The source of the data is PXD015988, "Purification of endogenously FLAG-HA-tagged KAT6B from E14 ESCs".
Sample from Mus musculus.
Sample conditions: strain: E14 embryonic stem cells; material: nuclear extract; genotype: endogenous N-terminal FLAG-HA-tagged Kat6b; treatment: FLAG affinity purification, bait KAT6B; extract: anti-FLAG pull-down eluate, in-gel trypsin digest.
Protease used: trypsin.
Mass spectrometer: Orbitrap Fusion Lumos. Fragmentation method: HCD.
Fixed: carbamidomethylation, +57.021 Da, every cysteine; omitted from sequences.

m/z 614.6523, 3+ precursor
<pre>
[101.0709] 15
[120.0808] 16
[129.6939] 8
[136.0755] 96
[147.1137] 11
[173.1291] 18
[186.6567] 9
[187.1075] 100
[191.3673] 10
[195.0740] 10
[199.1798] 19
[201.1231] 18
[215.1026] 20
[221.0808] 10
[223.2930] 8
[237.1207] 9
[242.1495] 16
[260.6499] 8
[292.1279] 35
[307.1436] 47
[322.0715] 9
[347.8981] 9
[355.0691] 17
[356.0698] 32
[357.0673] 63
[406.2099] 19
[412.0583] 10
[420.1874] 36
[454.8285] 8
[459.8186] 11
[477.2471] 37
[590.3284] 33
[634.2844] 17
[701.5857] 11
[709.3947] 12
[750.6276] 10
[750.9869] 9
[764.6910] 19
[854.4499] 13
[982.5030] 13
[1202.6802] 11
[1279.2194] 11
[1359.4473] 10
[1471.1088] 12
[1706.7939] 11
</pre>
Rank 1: DVYQQIIQTYLAVCK
Probability correct: 99%
Also possible: nothing close
Chemical formula: C83H132N20O25S
Monoisotopic mass: 1840.9393 Da
Explained intensity: 55%
Bonds covered: 9 of 14
From protein: Condensin-2 complex subunit G2 (Ncapg2, Q6DFV1)
Species: Mus musculus
Observed mass: 1840.935 Da
Order not fixed by the main ion series: D1-V2, Y3-Q5, T9-Y10
Peaks accounted for: 147.1137 -> y1 | 307.1436 -> y2 | 406.2099 -> y3 | 477.2471 -> y4 | 590.3284 -> y5 | 854.4499 -> y7 | 982.5030 -> y8 | 215.1026 -> b2 | 634.2844 -> b5 | 187.1075 -> a2 | 242.1495 -> internal QI | 292.1279 -> internal YQ | 420.1874 -> internal YQQ | 101.0709 -> immonium Q | 136.0755 -> immonium Y